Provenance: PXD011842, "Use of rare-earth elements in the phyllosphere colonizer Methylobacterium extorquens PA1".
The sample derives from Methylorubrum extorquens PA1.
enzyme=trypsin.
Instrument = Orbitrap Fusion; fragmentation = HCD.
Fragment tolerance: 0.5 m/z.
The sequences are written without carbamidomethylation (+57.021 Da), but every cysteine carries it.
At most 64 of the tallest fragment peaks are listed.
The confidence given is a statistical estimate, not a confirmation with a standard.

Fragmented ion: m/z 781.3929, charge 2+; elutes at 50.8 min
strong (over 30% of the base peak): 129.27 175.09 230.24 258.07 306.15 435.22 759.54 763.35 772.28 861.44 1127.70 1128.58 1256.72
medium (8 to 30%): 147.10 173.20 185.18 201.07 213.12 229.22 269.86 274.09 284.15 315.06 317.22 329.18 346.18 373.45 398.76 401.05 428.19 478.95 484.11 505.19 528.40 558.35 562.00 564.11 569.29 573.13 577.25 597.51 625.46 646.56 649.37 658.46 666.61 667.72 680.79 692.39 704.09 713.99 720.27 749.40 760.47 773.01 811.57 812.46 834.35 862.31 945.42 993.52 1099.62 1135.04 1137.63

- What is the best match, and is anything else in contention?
  TASWVRPTLDEMR
Confidence: very high, 99%
Other possibilities: -

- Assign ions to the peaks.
  y2 306.15, y3 435.22, precursor-H2O 2+ 772.28, b10 1127.70, b11 1256.72, y7 861.44, y1 175.09, b10 13C 1128.58, y9-NH3 or a10 1099.62, y7 13C 862.31, b2 173.20, b4-H2O 428.19

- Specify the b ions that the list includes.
  b2, b10 and b11.

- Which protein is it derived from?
  Glycosyl transferase family 2 (TK0001_4407, A0A2N9AUK9), residues 235 to 247 (shared; other genes: 1).